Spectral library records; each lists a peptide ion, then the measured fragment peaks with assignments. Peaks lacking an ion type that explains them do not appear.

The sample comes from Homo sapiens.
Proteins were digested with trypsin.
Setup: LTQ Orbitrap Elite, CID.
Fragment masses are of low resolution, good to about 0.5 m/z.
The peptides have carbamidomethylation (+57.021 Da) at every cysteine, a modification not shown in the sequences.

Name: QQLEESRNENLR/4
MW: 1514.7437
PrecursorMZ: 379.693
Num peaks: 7
175.1 44 y1
288.2 55 y2
352.3 7 b3-H2O
401.2 7 y6²⁺
427.1 100 b7-H2O²⁺
493.4 37 b8²⁺
614.8 21 b10²⁺
Chance of being right: 95%

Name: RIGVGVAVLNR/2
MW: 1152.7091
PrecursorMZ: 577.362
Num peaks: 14
272.1 31 y2-NH3
565.4 40 b6-NH3
568.2 100 precursor-H2O²⁺
653.5 60 b7
654.4 61 y6-NH3
728.5 38 y7
752.6 90 b8
753.5 30 b8 M+1
865.6 48 b9
884.6 64 y9
885.6 27 y9 M+1
979.7 78 b10
997.7 65 y10
998.7 43 y10 M+1
Chance of being right: 99%